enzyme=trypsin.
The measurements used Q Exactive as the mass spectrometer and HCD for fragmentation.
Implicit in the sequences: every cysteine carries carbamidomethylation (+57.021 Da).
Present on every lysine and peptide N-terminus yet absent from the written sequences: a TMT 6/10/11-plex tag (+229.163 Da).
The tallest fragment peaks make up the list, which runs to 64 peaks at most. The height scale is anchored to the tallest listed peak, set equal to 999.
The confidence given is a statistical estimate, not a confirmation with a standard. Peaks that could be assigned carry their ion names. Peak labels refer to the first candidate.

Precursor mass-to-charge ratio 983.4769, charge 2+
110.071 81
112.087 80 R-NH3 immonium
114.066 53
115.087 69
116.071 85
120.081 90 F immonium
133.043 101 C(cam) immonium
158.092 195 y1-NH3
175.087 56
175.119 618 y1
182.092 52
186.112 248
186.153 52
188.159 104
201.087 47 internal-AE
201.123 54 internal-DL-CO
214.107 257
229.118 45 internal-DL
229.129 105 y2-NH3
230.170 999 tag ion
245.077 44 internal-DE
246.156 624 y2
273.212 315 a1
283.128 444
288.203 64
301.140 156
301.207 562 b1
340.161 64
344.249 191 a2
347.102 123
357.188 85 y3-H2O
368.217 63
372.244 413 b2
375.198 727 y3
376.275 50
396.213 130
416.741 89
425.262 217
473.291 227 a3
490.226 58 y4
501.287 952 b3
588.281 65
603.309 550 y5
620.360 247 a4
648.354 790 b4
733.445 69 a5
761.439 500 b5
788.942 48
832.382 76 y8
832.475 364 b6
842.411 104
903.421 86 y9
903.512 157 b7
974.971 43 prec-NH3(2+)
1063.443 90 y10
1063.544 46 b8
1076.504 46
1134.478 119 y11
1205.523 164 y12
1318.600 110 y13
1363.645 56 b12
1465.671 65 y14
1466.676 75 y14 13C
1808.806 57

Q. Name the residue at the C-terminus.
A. Arginine (R)

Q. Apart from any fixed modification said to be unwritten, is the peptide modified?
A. No reportable modification.

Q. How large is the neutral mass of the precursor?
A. Computed: 1964.939 Da. Method: (m/z − 1.00728) × 2.

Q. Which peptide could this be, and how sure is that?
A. AAEFLAACAGGDLDEAR
Estimated probability: 0.99

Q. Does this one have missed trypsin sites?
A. The peptide contains none.